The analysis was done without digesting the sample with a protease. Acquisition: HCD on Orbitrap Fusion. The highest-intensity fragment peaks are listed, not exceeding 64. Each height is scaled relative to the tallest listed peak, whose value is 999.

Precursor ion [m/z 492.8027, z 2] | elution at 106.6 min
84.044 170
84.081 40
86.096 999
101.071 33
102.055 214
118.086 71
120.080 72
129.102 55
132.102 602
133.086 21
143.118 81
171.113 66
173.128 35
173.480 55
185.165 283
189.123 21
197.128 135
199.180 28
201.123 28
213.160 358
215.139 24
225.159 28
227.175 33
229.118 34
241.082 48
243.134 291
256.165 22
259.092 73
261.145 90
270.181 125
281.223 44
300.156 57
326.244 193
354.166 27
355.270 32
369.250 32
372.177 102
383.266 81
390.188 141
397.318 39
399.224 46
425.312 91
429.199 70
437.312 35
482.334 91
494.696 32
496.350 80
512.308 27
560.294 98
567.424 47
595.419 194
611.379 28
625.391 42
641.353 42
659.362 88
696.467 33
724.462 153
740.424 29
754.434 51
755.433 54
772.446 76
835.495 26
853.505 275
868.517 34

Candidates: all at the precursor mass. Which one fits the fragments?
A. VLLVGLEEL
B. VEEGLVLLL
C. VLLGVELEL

The peptide is VLLVGLEEL (A). Matching b and y ions: 13 for A, 4 for B and 11 for C.

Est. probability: 99%
Explained peaks:
m/z 132.102: y1
m/z 261.145: y2
m/z 390.188: y3
m/z 560.294: y5
m/z 659.362: y6
m/z 772.446: y7
m/z 213.160: b2
m/z 326.244: b3
m/z 425.312: b4
m/z 482.334: b5
m/z 595.419: b6
m/z 724.462: b7
m/z 853.505: b8
m/z 243.134: y2-H2O
m/z 372.177: y3-H2O
m/z 641.353: y6-H2O
m/z 754.434: y7-H2O
m/z 835.495: b8-H2O
m/z 185.165: a2
m/z 397.318: a4
m/z 567.424: a6
m/z 696.467: a7
m/z 143.118: int GL-CO
m/z 171.113: int GL
m/z 199.180: int LL-CO
m/z 227.175: int LL
m/z 241.082: int EE-H2O
m/z 259.092: int EE
m/z 270.181: int LVG
m/z 300.156: int GLE
m/z 383.266: int LLVG
m/z 399.224: int VGLE
m/z 429.199: int GLEE
m/z 84.044: immonium E-H2O
m/z 86.096: immonium L/I
m/z 102.055: immonium E